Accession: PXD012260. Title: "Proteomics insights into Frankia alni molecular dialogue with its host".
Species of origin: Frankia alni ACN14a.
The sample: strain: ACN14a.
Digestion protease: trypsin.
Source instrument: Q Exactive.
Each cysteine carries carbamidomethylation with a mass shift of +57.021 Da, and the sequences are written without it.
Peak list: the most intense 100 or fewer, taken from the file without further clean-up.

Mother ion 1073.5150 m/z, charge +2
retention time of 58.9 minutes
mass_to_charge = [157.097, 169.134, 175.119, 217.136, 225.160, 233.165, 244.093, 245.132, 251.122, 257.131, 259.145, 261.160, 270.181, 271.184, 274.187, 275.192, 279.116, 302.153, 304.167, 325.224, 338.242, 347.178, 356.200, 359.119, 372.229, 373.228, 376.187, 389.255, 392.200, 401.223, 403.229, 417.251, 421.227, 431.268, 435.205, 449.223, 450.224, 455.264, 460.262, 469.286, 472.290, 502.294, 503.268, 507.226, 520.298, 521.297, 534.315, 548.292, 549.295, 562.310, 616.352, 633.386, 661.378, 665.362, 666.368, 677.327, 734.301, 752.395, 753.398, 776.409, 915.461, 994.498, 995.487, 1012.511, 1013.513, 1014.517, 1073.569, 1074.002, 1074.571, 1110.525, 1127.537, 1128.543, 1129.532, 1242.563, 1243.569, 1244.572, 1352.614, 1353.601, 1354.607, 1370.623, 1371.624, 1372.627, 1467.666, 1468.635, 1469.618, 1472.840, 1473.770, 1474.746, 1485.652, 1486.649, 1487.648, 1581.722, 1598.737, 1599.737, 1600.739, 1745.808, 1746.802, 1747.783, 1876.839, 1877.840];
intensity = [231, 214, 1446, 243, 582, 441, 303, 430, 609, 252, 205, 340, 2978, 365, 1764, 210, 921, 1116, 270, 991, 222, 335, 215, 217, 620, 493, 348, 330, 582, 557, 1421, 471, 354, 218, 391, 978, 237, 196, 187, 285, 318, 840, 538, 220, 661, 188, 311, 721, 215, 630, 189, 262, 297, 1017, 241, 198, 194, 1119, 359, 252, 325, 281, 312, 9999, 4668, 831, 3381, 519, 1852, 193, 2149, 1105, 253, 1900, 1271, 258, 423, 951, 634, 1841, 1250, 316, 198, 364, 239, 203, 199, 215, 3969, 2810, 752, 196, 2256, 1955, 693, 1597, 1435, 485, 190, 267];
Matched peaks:
b2: 157.097
y1: 175.119
LM-28 internal: 217.136
FL-28 internal: 233.165
DQ internal: 244.093
LM internal: 245.132
MF-28 internal: 251.122
FL internal: 261.160
b3: 270.181
b3 13C: 271.184
y2: 274.187
y2 13C: 275.192
MF internal: 279.116
GLM internal: 302.153
DQD internal: 359.119
a4: 373.228
FLD internal: 376.187
LMF internal: 392.200
b4: 401.223
y3: 403.229
GLMF internal: 449.223
GLMF internal 13C: 450.224
y4: 502.294
MFLD internal: 507.226
a5: 520.298
a5 13C: 521.297
b5: 548.292
b5 13C: 549.295
b6: 661.378
y5: 665.362
y5 13C: 666.368
y6: 752.395
y6 13C: 753.398
b7: 776.409
y7: 915.461
y8-18: 994.498
y8-17: 995.487
y8: 1012.511
y8 13C: 1013.513
y8 13C2: 1014.517
y9: 1127.537
y9 13C: 1128.543
y10: 1242.563
y10 13C: 1243.569
y10 13C2: 1244.572
y11-18: 1352.614
y11-17: 1353.601
y11-17 13C: 1354.607
y11: 1370.623
y11 13C: 1371.624
y11 13C2: 1372.627
y12-17: 1468.635
y12: 1485.652
y12 13C: 1486.649
y12 13C2: 1487.648
y13-17: 1581.722
y13: 1598.737
y13 13C: 1599.737
y13 13C2: 1600.739
y14: 1745.808
y14 13C: 1746.802
y15: 1876.839
y15 13C: 1877.840
Peptide: VGLMFLDQDDPYSYVEVR
Confidence in the match: very strong
Runners-up: n/a
Mods: none
Theoretical neutral mass: 2145.0089 Da
Share of listed intensity explained: 80%
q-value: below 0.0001
Species: Frankia alni
Precursor neutral mass: 2145.015 Da
Residues the ladder does not order: V1-G2